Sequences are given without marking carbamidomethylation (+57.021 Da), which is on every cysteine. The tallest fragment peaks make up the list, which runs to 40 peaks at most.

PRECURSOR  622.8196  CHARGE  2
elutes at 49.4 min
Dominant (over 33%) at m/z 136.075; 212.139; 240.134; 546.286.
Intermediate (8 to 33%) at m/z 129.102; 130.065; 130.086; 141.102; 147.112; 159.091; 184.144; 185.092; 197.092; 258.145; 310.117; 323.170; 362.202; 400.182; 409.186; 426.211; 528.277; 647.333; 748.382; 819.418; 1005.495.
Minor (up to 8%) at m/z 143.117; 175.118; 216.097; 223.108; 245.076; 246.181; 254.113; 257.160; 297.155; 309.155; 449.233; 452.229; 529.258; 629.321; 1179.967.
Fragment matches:
147.112 y1
362.202 y3
449.233 y4
546.286 y5
647.333 y6
748.382 y7
819.418 y8
1005.495 y9
240.134 b2
426.211 b3
129.102 y1-H2O
130.086 y1-NH3
257.160 y2-H2O
258.145 y2-NH3
528.277 y5-H2O
529.258 y5-NH3
629.321 y6-H2O
223.108 b2-NH3
409.186 b3-NH3
212.139 a2
185.092 internal-PS
216.097 internal-SQ
400.182 internal-PSSQ
159.091 immonium W
First choice: (+26.02)-VNWATTPSSQK
Match confidence: fair, 80%

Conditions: Species of origin: Homo sapiens. Sample details: strain: OCI-AML5; material: cells. The proteins underwent trypsin digestion. Data were collected with HCD fragmentation on Q Exactive HF.